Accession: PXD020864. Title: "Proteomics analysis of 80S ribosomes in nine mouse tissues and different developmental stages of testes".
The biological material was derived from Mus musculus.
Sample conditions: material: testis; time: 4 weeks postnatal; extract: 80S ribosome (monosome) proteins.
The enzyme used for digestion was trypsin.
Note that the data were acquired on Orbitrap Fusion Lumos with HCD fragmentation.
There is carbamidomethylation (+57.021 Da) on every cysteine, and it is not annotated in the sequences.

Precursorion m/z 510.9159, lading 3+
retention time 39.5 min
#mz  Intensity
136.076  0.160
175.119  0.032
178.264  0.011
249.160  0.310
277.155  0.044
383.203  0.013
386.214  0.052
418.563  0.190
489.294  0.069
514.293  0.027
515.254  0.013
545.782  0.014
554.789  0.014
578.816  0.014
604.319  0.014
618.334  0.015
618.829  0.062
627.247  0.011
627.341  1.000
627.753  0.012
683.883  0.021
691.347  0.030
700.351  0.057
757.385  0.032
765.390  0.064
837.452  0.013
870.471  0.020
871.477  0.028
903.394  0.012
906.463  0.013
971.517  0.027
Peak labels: 175.119 (y1 +R) | 386.214 (y3 +PN) | 515.254 (y4 +E) | 757.385 (y6 +EL) | 870.471 (y7 +I) | 971.517 (y8 +T) | 554.789 (y9++ +H) | 700.351 (y12++ +GAY) | 903.394 (b8) | 545.782 (y9-H2O++) | 691.347 (y12-H2O++) | 136.076 (Y immonium)
Putative peptide: MGAYHTIELEPNR
Match confidence: 0.99
Mods: none; Molecular formula: C66H103N19O21S; Calculated monoisotopic mass: 1529.7297 Da; Precursor error: -2.5 ppm; Cleavages seen: 9 of 12; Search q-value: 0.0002; Stretches of unproven order: G2-Y4, P11-N12